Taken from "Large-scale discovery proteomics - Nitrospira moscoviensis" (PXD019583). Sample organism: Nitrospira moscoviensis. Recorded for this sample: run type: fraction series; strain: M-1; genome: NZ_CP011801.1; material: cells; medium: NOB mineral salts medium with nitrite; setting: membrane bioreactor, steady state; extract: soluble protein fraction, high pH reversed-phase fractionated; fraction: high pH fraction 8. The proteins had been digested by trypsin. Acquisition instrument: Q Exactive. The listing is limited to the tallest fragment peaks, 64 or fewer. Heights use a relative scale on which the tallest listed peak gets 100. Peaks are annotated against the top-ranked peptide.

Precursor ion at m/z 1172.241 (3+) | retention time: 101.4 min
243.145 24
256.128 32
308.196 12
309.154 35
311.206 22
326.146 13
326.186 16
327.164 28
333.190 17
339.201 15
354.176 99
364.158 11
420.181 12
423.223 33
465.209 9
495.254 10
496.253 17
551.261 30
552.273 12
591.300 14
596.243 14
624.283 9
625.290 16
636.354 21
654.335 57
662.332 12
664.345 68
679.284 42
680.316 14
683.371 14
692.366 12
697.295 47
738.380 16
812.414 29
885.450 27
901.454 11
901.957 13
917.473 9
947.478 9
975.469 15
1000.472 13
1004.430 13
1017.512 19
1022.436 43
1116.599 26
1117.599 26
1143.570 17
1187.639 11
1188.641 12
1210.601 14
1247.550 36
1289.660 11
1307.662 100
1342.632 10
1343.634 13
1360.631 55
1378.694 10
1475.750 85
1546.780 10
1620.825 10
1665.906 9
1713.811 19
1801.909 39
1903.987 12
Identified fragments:
* 1307.66 = y10
* 354.18 = int PGAQ
* 1475.75 = y12
* 654.34 = y10^2
* 1360.63 = b13
* 697.30 = b6
* 1022.44 = b9
* 679.28 = b6-H2O
* 1801.91 = y16
* 1247.55 = b12
* 423.22 = int PPID
* 256.13 = int PGT
* 551.26 = int PPMPGA
* 327.16 = int PGTA
* 885.45 = y6
* 1713.81 = b17
* 496.25 = y3
* 333.19 = y2
* 625.29 = y4
* 738.38 = y5
* 339.20 = int PGAI
* 596.24 = b5
* 683.37 = int PPIDFL
* 1210.60 = y9
* 1004.43 = b9-H2O
* 901.96 = y16^2 iso1
* 1343.63 = b13-H2O iso1
* 1000.47 = y7
* 308.20 = int PPI
* 364.16 = b3
* 1289.66 = y10-H2O
* 901.45 = y16^2
* 1342.63 = b13-H2O
* 495.25 = int PGTAPA
* 1546.78 = y13
* 1378.69 = y11
* 624.28 = b12^2
* 465.21 = b4
Candidates:
1. PEHTMTPPMPGAIPGAQPGTAPAPPIDFLEYWK, confident
Formula: C163H240N38O45S2; Monoisotopic mass: 3513.7101 Da; Intensity explained: 69%; Backbone bonds with an ion: 19 of 32; Precursor neutral mass: 3513.701 Da; Residues the ladder does not order: P1-H3, P7-M9, P10-A12, P14-Q17, P18-T20, P25-I26, W32-K33